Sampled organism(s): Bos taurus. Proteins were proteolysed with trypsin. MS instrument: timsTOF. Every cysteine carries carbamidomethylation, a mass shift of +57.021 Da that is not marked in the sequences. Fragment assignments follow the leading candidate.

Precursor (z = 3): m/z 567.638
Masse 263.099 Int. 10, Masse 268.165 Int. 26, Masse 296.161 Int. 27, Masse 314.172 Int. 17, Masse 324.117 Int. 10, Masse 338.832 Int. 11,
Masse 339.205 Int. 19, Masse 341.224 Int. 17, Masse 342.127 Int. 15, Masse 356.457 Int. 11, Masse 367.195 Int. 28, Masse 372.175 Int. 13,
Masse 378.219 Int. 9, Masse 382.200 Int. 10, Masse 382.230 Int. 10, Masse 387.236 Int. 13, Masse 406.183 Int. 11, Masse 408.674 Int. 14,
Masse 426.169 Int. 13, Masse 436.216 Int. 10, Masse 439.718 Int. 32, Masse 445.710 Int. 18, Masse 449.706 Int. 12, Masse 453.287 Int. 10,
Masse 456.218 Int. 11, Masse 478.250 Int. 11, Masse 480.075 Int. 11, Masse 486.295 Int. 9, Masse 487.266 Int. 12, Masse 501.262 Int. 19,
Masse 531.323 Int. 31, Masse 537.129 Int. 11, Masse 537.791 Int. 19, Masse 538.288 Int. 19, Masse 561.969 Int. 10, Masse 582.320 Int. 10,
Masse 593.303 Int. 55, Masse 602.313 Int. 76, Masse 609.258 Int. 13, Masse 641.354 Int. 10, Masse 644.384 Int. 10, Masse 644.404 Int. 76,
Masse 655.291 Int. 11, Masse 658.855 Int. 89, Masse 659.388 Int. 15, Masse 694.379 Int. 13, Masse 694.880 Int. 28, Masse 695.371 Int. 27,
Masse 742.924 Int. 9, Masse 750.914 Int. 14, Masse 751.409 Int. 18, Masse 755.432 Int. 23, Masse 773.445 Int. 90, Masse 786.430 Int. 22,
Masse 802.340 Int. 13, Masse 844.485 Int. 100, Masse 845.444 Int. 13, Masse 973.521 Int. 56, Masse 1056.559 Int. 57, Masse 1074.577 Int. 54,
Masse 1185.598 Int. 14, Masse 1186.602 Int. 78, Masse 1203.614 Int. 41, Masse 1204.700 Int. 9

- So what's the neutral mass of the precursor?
  First m/z − 1.00728, then × 3: 1699.892 Da.

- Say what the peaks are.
  y(4) at 531.32; y(5) +L at 644.40; y(6) +E at 773.45; y(6)++ at 387.24; y(7) +A at 844.49; y(8) +E at 973.52; y(8)++ at 487.27; y(9) +T at 1074.58; y(9)++ at 537.79; y(10) +E at 1203.61; y(10)++ at 602.31; y(11)++ +I at 658.86; y(12)++ +A at 694.38; y(13)++ +L at 750.91; y(14)++ +A at 786.43; b(3) +EAL at 314.17; y(6)-H2O at 755.43; y(6)-H2O++ at 378.22; y(9)-H2O at 1056.56; y(10)-H2O at 1185.60; y(10)-NH3 at 1186.60; y(10)-H2O++ at 593.30; b(3)-H2O at 296.16; b(4)-H2O at 367.20; parent-NH3+++ at 561.97; int(ELE) at 372.18; y(9)++ isotope at 538.29; y(13)++ isotope at 751.41

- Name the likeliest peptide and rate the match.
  {"EALAIETEAELERVK": "almost certain"}

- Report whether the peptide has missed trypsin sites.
  1, on the C-terminal side of R13.

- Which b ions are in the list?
  b3.